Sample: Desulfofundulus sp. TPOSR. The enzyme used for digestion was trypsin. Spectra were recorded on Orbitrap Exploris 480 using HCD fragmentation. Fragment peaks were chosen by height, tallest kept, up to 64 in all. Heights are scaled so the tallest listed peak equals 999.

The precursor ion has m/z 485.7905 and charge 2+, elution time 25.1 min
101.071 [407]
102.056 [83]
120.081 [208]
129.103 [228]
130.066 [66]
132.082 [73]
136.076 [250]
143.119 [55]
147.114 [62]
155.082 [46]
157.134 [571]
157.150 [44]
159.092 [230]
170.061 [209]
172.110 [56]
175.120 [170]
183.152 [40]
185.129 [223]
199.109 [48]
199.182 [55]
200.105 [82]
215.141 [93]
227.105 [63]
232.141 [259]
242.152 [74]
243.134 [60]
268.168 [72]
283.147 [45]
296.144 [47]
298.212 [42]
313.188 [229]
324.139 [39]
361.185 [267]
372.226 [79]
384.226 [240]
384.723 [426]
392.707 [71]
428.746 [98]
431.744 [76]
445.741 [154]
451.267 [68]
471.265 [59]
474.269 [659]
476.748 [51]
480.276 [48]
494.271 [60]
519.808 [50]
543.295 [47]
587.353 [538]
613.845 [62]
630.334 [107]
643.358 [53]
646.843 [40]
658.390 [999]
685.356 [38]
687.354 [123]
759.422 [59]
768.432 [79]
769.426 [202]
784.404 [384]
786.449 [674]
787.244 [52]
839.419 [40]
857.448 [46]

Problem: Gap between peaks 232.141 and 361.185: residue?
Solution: Delta = 129.044; match: glutamate (E) (residue mass 129.043).

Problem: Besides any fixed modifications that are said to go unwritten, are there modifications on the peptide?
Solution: None.

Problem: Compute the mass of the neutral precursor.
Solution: Neutral mass: 969.566 Da; formula: (m/z − 1.00728) × 2.

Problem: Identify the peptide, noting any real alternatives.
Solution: ALQAILEGR (99%)

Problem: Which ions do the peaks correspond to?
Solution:
y1	175.120
y2	232.141
y3	361.185
y4	474.269
y5	587.353
y6	658.390
y7	786.449
b2	185.129
b3	313.188
b4	384.226
y7-NH3	769.426
y7-H2O++	384.723
a2	157.134
internal QA-CO	172.110
internal QA	200.105
internal LE-CO	215.141
internal LQ	242.152
internal LE	243.134
internal AIL	298.212
Imm-Q	101.071
Imm-E	102.056